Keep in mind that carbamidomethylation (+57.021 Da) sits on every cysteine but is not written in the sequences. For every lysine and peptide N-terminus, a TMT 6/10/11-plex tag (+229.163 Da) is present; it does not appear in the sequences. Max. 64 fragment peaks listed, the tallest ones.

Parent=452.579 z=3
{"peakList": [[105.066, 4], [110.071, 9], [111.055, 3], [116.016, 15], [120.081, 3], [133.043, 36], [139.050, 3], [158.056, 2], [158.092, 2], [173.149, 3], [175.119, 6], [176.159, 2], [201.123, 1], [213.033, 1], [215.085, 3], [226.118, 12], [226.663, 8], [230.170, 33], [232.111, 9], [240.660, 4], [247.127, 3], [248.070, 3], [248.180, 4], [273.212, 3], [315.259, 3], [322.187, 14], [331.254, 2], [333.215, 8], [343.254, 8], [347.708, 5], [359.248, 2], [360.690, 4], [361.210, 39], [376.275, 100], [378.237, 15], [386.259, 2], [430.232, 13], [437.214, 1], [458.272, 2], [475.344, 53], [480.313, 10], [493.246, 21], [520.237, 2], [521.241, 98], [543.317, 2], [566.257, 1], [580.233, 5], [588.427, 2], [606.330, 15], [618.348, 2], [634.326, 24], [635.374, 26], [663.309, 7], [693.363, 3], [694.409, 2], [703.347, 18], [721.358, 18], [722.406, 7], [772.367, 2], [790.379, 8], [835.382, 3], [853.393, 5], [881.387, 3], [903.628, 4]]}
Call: MCLSCVK
Estimated probability: 0.99
Chemical formula: C51[13C]8H104N12[15N]2O15S3
Theoretical neutral mass: 1354.7177 Da
Matched intensity: 70%
Bonds covered: 6 of 6
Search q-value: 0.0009
Protein's organism: Homo sapiens
Order taken from the database: none
Peaks accounted for:
m/z 376.275: y1
m/z 475.344: y2
m/z 635.374: y3
m/z 722.406: y4
m/z 361.210: b1
m/z 521.241: b2
m/z 634.326: b3
m/z 721.358: b4
m/z 881.387: b5
m/z 359.248: y1-NH3
m/z 618.348: y3-NH3
m/z 703.347: b4-H2O
m/z 333.215: a1
m/z 493.246: a2
m/z 606.330: a3
m/z 693.363: a4
m/z 853.393: a5
m/z 201.123: internal-LS
m/z 248.070: internal-SC
m/z 133.043: C(cam) immonium
m/z 230.170: whole tag

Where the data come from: Organism of origin: Homo sapiens. The digesting enzyme was trypsin. Spectra were acquired on Q Exactive HF-X. Fragment peaks have been charge-reduced to 1+ wherever their charge could be determined.